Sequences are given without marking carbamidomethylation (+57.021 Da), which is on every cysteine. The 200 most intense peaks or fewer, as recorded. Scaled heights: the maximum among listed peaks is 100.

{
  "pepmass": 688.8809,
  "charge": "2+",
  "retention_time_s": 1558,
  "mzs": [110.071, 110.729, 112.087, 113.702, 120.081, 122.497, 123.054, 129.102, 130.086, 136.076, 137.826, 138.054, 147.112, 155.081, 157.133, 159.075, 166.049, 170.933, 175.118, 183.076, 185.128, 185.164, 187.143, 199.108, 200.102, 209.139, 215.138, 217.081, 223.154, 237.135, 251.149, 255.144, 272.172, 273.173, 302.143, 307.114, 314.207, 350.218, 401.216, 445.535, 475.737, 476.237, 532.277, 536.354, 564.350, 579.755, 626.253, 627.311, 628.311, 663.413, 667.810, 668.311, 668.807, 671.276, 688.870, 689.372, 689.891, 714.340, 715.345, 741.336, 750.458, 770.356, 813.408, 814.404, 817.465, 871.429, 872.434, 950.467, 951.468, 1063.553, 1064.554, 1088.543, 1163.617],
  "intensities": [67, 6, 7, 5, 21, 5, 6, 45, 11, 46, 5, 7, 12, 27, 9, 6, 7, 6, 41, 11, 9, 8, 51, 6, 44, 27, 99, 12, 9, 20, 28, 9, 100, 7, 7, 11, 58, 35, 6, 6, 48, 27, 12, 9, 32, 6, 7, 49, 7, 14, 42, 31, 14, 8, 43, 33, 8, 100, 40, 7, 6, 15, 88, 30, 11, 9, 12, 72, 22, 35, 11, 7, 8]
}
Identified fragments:
- y1, 175.12
- y2, 272.17
- y3, 401.22
- y5, 627.31
- y6, 714.34
- y7, 813.41
- y8, 950.47
- y8 2+, 475.74
- y9, 1063.55
- y9 2+, 532.28
- b2, 215.14
- b3, 314.21
- b5, 564.35
- b6, 663.41
- b7, 750.46
- y2-NH3, 255.14
- a2, 187.14
- a5, 536.35
- HV-CO internal, 209.14
- LH-CO internal, 223.15
- HV internal, 237.14
- LH internal, 251.15
- VLH internal, 350.22
- immonium H, 110.07
- immonium R-NH3, 112.09
- y2 13C, 273.17
- y8 2+ 13C, 476.24
- y5 13C, 628.31
- y6 13C, 715.35
- y8 13C, 951.47
- y9 13C, 1064.55
Matches: {"TIVLHVSPEEPR": 0.99}
Bonds covered: 9 of 11 | From protein: Junctional adhesion molecule-like (JAML, Q86YT9) | Location: 246-257 | Protein's organism: Homo sapiens | Precursor neutral mass: 1375.747 Da

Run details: The analysed material came from Homo sapiens. Sample details: material: urine; clinical group: healthy; extract: protein fraction (ultrafiltration retentate, digested); fraction: fraction 6; method: LC-MS/MS, Q Exactive. How were the ions fragmented? By HCD.